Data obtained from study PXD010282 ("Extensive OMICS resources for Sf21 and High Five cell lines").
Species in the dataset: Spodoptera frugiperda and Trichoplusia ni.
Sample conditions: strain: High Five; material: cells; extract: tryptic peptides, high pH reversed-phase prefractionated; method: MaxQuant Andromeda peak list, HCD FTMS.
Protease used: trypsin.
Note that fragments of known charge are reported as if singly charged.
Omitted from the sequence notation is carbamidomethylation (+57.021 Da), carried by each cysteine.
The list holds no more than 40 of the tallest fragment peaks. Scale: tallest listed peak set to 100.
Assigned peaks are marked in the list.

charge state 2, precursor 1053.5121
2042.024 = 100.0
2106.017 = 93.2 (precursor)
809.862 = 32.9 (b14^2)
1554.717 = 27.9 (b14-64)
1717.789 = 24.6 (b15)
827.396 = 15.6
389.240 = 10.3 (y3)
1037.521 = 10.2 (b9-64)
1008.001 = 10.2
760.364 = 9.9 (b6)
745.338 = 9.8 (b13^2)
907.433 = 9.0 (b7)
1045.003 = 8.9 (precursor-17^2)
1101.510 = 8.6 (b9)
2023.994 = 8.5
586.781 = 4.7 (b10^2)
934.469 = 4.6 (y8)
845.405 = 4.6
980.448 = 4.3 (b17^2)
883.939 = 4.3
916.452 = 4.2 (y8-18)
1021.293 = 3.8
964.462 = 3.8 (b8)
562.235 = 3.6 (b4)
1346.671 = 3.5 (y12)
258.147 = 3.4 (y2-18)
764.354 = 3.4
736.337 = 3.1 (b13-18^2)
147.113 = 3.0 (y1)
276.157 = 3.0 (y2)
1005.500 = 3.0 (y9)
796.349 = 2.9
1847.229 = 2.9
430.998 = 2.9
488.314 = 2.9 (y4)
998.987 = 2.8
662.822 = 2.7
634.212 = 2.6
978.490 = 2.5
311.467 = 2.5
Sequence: M[Oxidation]REEVVFGHATSEEVLEK (confidence 99%)
Modifications: oxidation on M1
Molecular formula: C90H144N24O32S
Explained intensity: 63%
Cleavages seen: 11 of 17
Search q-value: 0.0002
Species: Trichoplusia ni
Precursor neutral mass: 2105.010 Da